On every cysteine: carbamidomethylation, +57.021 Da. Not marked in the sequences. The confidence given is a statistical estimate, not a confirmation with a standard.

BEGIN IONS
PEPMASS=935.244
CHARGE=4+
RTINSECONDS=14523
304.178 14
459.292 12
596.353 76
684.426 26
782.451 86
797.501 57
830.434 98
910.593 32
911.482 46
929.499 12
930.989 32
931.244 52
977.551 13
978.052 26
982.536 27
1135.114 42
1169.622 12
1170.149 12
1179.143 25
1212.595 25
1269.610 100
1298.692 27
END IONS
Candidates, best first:
  FRPGLLLLSEGDATLEKISLDSLGDDAESVHQLAK, high
Intensity explained: 84%
Cleavages seen: 14 of 34
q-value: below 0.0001
Measured neutral mass: 3736.947 Da
Residues whose order the peaks leave open: F1-R2, P3-L6, S9-D12, A13-I18, S19-D21, S22-L23, S29-V30, Q32-K35
What each peak is:
304.178 b2
459.292 y4
596.353 y5
684.426 b6
782.451 y7
797.501 b7
910.593 b8
911.482 y8
930.989 parent-NH3++++
931.244 parent-NH3++++ isotope
977.551 b18++
978.052 b18++ isotope
982.536 y9
1135.114 b21++
1169.622 b22-H2O++
1170.149 b22-NH3++
1212.595 y11
1269.610 y12
1298.692 b12

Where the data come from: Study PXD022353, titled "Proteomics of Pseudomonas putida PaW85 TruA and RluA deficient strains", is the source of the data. The sample comes from Pseudomonas putida KT2440. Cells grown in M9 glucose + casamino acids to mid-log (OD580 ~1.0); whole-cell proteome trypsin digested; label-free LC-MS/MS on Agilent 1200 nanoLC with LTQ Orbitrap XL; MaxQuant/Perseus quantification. Conditions of this sample: strain: PaW85 (KT2440 isogenic); material: whole cells; genotype: wild type; medium: M9 glucose + casamino acids; time: mid-log phase. The proteins had been digested by trypsin. The mass spectrometer used for acquisition was LTQ Orbitrap XL.